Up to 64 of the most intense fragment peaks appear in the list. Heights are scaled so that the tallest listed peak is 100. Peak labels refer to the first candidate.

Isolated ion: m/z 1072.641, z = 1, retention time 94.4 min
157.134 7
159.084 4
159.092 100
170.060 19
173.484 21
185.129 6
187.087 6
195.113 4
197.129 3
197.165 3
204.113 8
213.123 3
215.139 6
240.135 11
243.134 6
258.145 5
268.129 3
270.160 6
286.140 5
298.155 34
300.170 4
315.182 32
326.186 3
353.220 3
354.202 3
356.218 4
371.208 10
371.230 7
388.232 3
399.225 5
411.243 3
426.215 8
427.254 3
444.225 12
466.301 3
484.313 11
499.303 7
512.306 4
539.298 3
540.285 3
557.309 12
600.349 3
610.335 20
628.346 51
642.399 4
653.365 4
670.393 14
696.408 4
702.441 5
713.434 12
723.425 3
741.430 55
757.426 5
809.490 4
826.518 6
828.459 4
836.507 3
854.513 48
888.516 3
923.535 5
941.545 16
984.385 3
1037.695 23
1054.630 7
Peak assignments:
157.13 → a2
159.09 → immonium W
185.13 → b2
215.14 → EL-CO internal
240.14 → KE-H2O internal
243.13 → EL internal
258.15 → KE internal
300.17 → IW internal
315.18 → WK internal
353.22 → KEL-H2O internal
356.22 → ELI internal
371.21 → b3
371.23 → KEL internal
426.22 → WKE-H2O internal
444.23 → WKE internal
484.31 → KELI internal
499.30 → b4
557.31 → IWKE internal
600.35 → a5
610.34 → b5-H2O
628.35 → b5
702.44 → y6
713.43 → a6
723.43 → b6-H2O
741.43 → b6
826.52 → a7
836.51 → b7-H2O
854.51 → b7
888.52 → y7
923.54 → b8-H2O
941.55 → b8
1054.63 → precursor-H2O
Peptide matches: {"AIWKELISL": "very high, 99%"}
PTMs: none
Theoretical neutral mass: 1071.6328 Da
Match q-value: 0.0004
Protein: Telomere-associated protein RIF1 (RIF1, Q5UIP0)
Species: Homo sapiens
Precursor neutral mass: 1071.634 Da

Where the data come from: Taxon: Homo sapiens. Experimental condition: run type: fraction series; strain: SK-N-MC expressing HLA-A*02:01; material: cells; health: Ewing sarcoma; treatment: interferon gamma; dose: 100 IU/mL; time: 24 h; extract: HLA class I peptides (bb7.2 immunoprecipitation); fraction: 2. Prep note: protease digestion skipped. The measurements used Orbitrap Fusion as the mass spectrometer and HCD for fragmentation.